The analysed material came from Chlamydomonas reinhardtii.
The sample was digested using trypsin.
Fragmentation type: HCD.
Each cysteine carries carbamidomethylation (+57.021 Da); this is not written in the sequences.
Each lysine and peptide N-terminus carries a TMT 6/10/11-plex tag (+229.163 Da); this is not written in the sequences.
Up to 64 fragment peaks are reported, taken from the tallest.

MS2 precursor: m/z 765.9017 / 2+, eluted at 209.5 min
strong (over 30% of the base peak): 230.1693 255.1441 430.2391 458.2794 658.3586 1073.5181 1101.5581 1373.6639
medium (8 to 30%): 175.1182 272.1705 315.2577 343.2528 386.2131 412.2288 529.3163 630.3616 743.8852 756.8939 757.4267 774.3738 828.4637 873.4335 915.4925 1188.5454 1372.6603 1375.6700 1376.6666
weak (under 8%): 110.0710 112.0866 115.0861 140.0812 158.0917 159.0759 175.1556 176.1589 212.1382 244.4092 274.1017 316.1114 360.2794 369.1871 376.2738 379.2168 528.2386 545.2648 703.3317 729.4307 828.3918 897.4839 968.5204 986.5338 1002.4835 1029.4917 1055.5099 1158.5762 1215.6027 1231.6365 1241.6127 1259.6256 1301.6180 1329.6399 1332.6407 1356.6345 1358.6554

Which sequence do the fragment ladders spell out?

Converting the precursor at m/z 765.9017 (2+) to neutral mass gives 1529.789 Da.

Starting from water plus a proton (19.018), the y series reads from the C-terminus:
y1 175.1182: +156.1004 = R
y2 272.1705: +97.0523 = P
y4 430.2391: +158.0686 = perhaps A + S, or G + T (order unknown)
y5 545.2648: +115.0257 = D
y7 703.3317: +158.0669 = perhaps A + S, or G + T (order unknown)
y8 774.3738: +71.0421 = A
y9 873.4335: +99.0597 = V
y10 1002.4835: +129.0500 = E
y11 1073.5181: +71.0346 = A
y12 1188.5454: +115.0273 = D
From the final y ion to the full peptide (MH+): 342.25 = L/I with the terminal +229.16

Reading the b ions from the N-terminus, with a proton (1.007) as the start:
b1 343.2528: +342.2455 = L/I with the terminal +229.16
b2 458.2794: +115.0266 = D
b3 529.3163: +71.0369 = A
b4 658.3586: +129.0423 = E
b5 757.4267: +99.0681 = V
b6 828.4637: +71.0370 = A
b7 915.4925: +87.0288 = S
b8 986.5338: +71.0413 = A
b9 1101.5581: +115.0243 = D
b10 1158.5762: +57.0181 = G
b11 1259.6256: +101.0494 = T
Last b -> MH+ - H2O (whole peptide): 253.16 = perhaps P + R (order unknown)

Spectrum assigned to IDAEVASADGTPR (calc. 1529.789 Da). These steps cannot tell L from I.

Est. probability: 0.99
Annotated peaks:
430.2391	y4+
230.1693	tag ion
658.3586	b4+
458.2794	b2+
255.1441	y2-NH3+
1101.5581	b9+
1073.5181	y11+
757.4267	b5+
828.4637	b6+
1188.5454	y12+
412.2288	y4-H2O+
343.2528	b1+
315.2577	a1+
272.1705	y2+
756.8939	precursor-H2O++
873.4335	y9+
175.1182	y1+
529.3163	b3+
630.3616	a4+
774.3738	y8+
915.4925	b7+
1002.4835	y10+
1259.6256	b11+
158.0917	y1-NH3+
968.5204	b8-H2O+
1158.5762	b10+
545.2648	y5+
528.2386	y5-NH3+
703.3317	y7+
316.1114	int DAE
897.4839	b7-H2O+
986.5338	b8+
1241.6127	b11-H2O+
1055.5099	y11-H2O+
1231.6365	a11+
729.4307	a5+
159.0759	int AS
112.0866	imm(R-NH3)
274.1017	int SAD